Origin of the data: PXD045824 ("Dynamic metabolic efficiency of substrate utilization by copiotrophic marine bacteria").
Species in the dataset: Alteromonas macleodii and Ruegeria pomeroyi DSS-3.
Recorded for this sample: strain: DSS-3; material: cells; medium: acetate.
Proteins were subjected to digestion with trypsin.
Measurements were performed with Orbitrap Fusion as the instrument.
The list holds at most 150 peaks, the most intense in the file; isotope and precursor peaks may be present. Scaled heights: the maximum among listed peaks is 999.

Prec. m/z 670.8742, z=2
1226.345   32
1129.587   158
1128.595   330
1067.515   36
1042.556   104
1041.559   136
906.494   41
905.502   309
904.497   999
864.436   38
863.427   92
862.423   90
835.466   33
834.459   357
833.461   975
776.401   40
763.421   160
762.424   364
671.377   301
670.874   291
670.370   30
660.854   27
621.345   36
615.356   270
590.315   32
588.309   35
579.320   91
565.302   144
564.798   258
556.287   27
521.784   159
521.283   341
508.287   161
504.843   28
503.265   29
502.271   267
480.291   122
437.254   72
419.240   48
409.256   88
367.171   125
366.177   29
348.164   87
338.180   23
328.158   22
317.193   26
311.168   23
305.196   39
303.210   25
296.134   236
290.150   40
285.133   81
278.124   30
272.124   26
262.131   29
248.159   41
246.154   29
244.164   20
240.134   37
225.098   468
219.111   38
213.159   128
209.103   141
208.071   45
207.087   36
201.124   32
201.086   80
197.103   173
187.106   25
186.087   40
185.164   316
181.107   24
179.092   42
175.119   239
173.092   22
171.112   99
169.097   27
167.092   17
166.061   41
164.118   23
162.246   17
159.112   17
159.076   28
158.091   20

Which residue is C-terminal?
Residue: arginine (R).

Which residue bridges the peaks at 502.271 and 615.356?
The two peaks differ by 113.085; this matches leucine or isoleucine (L/I), residue mass 113.084.

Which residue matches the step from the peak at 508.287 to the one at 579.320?
The difference is 71.033, which corresponds to alanine (A), residue mass 71.037.

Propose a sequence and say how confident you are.
VISHAAFLGQAAR
Assignment confidence: 0.99

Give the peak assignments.
158.091: y1-NH3; 171.112: int. LG; 175.119: y1; 181.107: int. HA-CO; 185.164: a2; 186.087: int. GQ; 197.103: int. SH-CO; 201.124: int. IS; 207.087: int. SH-H2O; 209.103: int. HA; 213.159: b2; 219.111: int. AF; 225.098: int. SH; 246.154: y2; 278.124: int. SHA-H2O; 290.150: int. AAF; 296.134: int. SHA; 317.193: y3; 328.158: int. GQAA; 338.180: int. ISH; 367.171: int. SHAA; 409.256: a4; 419.240: b4-H2O; 437.254: b4; 480.291: a5; 502.271: y5; 508.287: b5; 521.283: y10++; 521.784: y10++ isotope; 556.287: y11-NH3++; 564.798: y11++; 565.302: y11++ isotope; 579.320: b6; 615.356: y6; 621.345: y12++; 670.874: prec++; 671.377: prec++ isotope; 762.424: y7; 763.421: y7 isotope; 833.461: y8; 834.459: y8 isotope; 835.466: y8 2nd isotope; 904.497: y9; 905.502: y9 isotope; 1041.559: y10; 1042.556: y10 isotope; 1128.595: y11